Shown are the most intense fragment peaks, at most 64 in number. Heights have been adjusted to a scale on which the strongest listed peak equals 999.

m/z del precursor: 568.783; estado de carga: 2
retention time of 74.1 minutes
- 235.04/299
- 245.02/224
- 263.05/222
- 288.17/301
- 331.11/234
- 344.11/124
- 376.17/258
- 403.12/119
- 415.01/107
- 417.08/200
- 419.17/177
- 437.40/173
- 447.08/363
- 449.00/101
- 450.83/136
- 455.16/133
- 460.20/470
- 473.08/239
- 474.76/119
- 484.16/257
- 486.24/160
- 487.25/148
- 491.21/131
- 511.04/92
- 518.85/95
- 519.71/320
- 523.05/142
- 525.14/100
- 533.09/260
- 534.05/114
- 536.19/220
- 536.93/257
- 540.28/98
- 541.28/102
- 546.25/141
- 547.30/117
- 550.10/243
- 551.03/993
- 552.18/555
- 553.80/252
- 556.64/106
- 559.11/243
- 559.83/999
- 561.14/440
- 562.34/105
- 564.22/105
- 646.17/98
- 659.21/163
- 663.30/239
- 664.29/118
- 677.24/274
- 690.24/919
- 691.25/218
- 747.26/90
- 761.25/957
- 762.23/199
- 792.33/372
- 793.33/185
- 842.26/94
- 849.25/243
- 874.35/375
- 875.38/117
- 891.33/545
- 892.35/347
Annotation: y2 +IR (288.17); y3 +D (403.12); y4 +G (460.20); y5 +T (561.14); y6 +E (690.24); y7 +A (761.25); y8 +L (874.35); b2 +N(deam)F (263.05); b3 +L (376.17); b4 +A (447.08); b6 +ET (677.24); b8 +GD (849.25); b2-H2O (245.02); b5-NH3 (559.11); b6-H2O (659.21); a2 (235.04); a4 (419.17); precursor-H2O 2+ (559.83); y6 13C (691.25); y7 13C (762.23); y8 13C (875.38)
Potential peptides:
  N(deam)FLAETGDIR, probability 98%
Mods: deamidation on N1
Explained intensity: 46%
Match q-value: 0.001
Observed mass: 1135.551 Da
Order not shown by the fragments: N1-F2, I9-R10

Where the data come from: Organism(s): Escherichia coli. The sample: method: C18 nanoLC, Orbitrap Fusion Lumos, positive mode, DDA CID. The digesting enzyme was trypsin. Frag. method: CID. Expect fragment mass errors of up to 0.5 m/z.